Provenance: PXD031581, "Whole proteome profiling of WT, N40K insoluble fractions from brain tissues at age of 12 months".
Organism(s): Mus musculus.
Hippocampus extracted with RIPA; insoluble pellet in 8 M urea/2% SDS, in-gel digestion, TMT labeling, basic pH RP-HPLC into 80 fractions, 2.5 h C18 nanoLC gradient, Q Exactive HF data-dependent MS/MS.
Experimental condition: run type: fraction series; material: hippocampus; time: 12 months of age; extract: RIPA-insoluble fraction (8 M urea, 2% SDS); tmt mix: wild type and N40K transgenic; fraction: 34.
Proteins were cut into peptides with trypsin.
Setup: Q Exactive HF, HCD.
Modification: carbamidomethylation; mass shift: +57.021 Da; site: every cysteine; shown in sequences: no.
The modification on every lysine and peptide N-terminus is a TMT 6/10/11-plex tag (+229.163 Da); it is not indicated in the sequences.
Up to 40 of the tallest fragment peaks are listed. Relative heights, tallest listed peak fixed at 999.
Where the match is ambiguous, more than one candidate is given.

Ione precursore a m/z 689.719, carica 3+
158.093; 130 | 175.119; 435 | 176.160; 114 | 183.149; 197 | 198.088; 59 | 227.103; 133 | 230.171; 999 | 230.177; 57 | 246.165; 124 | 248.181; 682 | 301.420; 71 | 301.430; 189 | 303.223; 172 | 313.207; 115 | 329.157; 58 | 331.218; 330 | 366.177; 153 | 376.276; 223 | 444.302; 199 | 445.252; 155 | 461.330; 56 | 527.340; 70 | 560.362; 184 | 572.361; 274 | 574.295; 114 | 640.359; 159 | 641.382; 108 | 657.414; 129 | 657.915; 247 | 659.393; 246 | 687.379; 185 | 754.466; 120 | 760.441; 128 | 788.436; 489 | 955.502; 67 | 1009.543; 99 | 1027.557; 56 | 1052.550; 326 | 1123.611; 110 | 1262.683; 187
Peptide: TLQSEPLPERLEVNGR
Est. probability: 99%
Other possibilities: none
Molecular formula: C86[13C]4H152N25[15N]O29
Calculated monoisotopic mass: 2066.1323 Da
From protein: Double-stranded RNA-binding protein Staufen homolog 1 (Stau1, Q9Z108)
Peak identities: 230.17 -> whole tag, 788.44 -> b5, 175.12 -> y1, 331.22 -> b1, 1052.55 -> y9-NH3, 572.36 -> b3, 659.39 -> b4, 444.30 -> b2, 1262.68 -> y11-NH3, 687.38 -> y6, 303.22 -> a1, 640.36 -> y11++, 445.25 -> y4, 227.10 -> internal EP, 158.09 -> y1-NH3, 760.44 -> a5, 574.30 -> y5, 641.38 -> b4-H2O, 955.50 -> y8-NH3, 329.16 -> y3-NH3